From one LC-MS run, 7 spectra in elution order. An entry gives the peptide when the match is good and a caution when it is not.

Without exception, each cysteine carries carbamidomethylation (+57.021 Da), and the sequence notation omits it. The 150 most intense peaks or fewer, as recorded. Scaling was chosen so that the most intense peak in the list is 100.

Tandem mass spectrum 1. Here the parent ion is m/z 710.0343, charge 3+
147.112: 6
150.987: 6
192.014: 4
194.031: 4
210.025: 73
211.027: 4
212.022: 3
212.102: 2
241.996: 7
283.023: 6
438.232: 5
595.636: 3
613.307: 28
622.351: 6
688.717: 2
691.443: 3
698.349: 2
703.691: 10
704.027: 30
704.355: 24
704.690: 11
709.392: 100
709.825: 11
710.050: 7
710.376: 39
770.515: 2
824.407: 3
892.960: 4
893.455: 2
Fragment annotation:
147.112  y1
438.232  y3
622.351  y5
824.407  y13++
595.636  y14+++
212.102  b2-H2O
703.691  p-H2O+++
704.027  p-NH3+++
704.355  p-NH3+++ 13C
704.690  p-NH3+++ 13C2
Putative peptide: QTIHLMCKEQHVALYQK isolated at M+1
Certainty: 0.80
Also possible: anything else, 0.20

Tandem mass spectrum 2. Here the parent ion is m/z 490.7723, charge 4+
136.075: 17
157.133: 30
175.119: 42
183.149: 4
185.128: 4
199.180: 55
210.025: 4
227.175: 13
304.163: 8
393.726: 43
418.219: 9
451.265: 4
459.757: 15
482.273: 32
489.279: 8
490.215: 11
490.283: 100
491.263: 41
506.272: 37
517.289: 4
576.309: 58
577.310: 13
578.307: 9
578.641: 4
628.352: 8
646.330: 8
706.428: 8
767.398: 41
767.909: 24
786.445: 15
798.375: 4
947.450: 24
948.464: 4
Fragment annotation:
175.119  y1
304.163  y2
576.309  y5
786.445  y7
393.726  y7++
767.398  y13++
227.175  b2
199.180  a2
157.133  internal LA-CO
185.128  internal LA
577.310  y5 13C
Putative peptide: LLAQSLRFEDPLSGKER isolated at M+1
Certainty: 0.90
Elemental formula: C86H143N25O27; Matched intensity: 46%; Protein's organism: Pseudomonas putida

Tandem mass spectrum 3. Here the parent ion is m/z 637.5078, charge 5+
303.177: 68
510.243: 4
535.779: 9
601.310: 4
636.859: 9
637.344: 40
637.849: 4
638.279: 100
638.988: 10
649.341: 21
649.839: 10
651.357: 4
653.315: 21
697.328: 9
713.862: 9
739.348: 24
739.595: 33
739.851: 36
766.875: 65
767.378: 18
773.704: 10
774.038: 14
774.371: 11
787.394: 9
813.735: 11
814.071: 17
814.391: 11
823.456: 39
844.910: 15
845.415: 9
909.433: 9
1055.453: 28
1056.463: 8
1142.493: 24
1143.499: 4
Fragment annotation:
303.177  y2
535.779  y8++
649.341  y10++
713.862  y11++
787.394  y12++
844.910  y13++
909.433  y14++
813.735  y19+++
649.839  y10++ 13C
814.071  y19+++ 13C
845.415  y13++ 13C
Putative peptide: NIDDWVHLKNEEDFENIYRVPHDQR isolated at M+2
Certainty: 0.85
Also possible: anything else, 0.15
Elemental formula: C140H205N41O45; Matched intensity: 26%; Protein's organism: Pseudomonas putida

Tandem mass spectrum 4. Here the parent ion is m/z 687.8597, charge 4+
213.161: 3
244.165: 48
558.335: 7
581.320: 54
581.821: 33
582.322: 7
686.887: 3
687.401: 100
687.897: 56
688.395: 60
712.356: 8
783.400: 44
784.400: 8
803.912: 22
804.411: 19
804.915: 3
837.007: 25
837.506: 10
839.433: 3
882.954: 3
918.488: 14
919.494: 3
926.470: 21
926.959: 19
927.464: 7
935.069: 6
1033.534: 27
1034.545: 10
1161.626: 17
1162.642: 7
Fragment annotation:
803.912  y15++
839.433  y16++
882.954  y17++
926.470  y18++
712.356  b6
783.400  b7
784.400  b7 13C
804.411  y15++ 13C
804.915  y15++ 13C2
Putative peptide: TRPLDEAISSAGGVRFEGLDEGLMVK isolated at M+1
Certainty: 0.30
Also possible: TRPLDEAISSAGGVRFEGVDEGLMLK isolated at M+1, 0.30; anything else, 0.40
Another sequence also explains some of the peaks.

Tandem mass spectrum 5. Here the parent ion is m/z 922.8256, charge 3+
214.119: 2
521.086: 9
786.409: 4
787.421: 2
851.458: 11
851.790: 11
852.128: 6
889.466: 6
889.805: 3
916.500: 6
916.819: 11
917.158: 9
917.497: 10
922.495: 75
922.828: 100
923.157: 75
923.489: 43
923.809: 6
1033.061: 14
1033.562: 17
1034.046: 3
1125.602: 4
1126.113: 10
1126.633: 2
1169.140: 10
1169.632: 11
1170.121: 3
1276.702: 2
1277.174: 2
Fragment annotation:
1033.061  y18++
1125.602  y20++
1169.140  y21++
1276.702  y23++
851.458  y23+++
889.466  y24+++
214.119  b2
916.500  p-H2O+++
916.819  p-NH3+++
922.495  p+++
851.790  y23+++ 13C
852.128  y23+++ 13C2
889.805  y24+++ 13C
917.158  p-NH3+++ 13C
917.497  p-NH3+++ 13C2
922.828  p+++ 13C
923.157  p+++ 13C2
923.489  p+++ 13C3
1033.562  y18++ 13C
1126.113  y20++ 13C
1169.632  y21++ 13C
Putative peptide: VNSQSGKGGITYLLEQEYGISLPRR isolated at M+1
Certainty: 0.60
Also possible: anything else, 0.40

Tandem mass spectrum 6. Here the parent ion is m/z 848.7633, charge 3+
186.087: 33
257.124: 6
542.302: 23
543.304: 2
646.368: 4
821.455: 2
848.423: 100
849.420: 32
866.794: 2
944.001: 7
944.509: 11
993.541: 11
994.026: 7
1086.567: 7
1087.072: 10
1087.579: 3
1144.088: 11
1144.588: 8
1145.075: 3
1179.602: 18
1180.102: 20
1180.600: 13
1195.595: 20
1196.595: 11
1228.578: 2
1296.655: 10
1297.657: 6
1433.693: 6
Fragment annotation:
1195.595  y10
1296.655  y11
1433.693  y12
944.001  y16++
993.541  y17++
1086.567  y18++
1144.088  y19++
1179.602  y20++
186.087  b2
257.124  b3
944.509  y16++ 13C
1087.072  y18++ 13C
1087.579  y18++ 13C2
1144.588  y19++ 13C
1180.102  y20++ 13C
1180.600  y20++ 13C2
1196.595  y10 13C
1297.657  y11 13C
Putative peptide: GQADWVNLLLHTPESDELQHLK isolated at M+1
Certainty: 0.90
Elemental formula: C113H175N31O36; Matched intensity: 54%; Protein's organism: Pseudomonas putida

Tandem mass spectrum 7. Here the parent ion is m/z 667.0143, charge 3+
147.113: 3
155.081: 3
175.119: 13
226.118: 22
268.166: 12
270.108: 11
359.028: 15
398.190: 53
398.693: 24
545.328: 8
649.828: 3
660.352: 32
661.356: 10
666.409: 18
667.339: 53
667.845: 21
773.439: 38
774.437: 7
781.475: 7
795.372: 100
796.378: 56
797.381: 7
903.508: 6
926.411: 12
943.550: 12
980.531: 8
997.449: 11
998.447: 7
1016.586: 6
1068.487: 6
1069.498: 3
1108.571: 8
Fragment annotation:
147.113  y1
545.328  y5
660.352  y6
773.439  y7
943.550  y9
155.081  b2
270.108  b3
661.356  y6 13C
774.437  y7 13C
Putative peptide: GPDIQDWAATGLLDADVLK isolated at M+1
Certainty: 0.90
Elemental formula: C89H140N22O30; Matched intensity: 21%; Protein's organism: Pseudomonas putida

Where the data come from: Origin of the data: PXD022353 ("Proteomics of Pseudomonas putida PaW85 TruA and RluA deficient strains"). Sample origin: Pseudomonas putida KT2440. Sample conditions: strain: PaW85 (KT2440 isogenic); material: whole cells; genotype: truA deletion; medium: M9 glucose + casamino acids; time: mid-log phase. Enzyme: trypsin. The instrument was LTQ Orbitrap XL.